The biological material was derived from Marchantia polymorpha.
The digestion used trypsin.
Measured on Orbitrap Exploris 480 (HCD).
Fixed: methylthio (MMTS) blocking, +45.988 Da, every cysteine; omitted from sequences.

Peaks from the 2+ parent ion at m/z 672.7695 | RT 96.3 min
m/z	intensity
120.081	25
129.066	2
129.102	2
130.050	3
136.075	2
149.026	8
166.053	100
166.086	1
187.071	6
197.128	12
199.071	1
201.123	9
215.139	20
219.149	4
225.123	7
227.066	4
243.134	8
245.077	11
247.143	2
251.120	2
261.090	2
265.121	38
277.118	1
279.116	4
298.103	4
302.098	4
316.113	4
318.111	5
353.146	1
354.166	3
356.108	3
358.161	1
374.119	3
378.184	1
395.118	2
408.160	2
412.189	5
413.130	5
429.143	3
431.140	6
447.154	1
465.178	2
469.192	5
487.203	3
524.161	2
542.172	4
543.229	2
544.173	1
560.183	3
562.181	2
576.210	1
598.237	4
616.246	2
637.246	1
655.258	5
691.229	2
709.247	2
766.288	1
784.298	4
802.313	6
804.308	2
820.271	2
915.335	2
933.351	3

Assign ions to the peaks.
166.05 -> y1 +M[Oxidation], 265.12 -> y2 +V, 412.19 -> y3 +F, 543.23 -> y4 +M, 243.13 -> b2 +EL, 487.20 -> b4 +ED, 616.25 -> b5 +E, 802.31 -> b7 +GE, 933.35 -> b8 +M, 201.12 -> y2-64, 225.12 -> b2-18, 354.17 -> b3-18, 469.19 -> b4-18, 598.24 -> b5-18, 655.26 -> b6-18, 784.30 -> b7-18, 915.34 -> b8-18, 215.14 -> a2, 187.07 -> internal EG, 219.15 -> internal FV-28, 227.07 -> internal ED-18, 245.08 -> internal ED, 247.14 -> internal FV, 251.12 -> internal MF-28, 261.09 -> internal EM, 279.12 -> internal MF, 298.10 -> internal EGE-18, 302.10 -> internal DEG, 316.11 -> internal EGE, 318.11 -> internal GEM, 356.11 -> internal EDE-18, 358.16 -> internal LED, 374.12 -> internal EDE, 378.18 -> internal MFV, 408.16 -> internal EMF, 431.14 -> internal EDEG, 447.15 -> internal EGEM, 465.18 -> internal GEMF, 120.08 -> immonium F

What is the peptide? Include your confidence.
ELEDEGEMFVM[Oxidation], probability 99%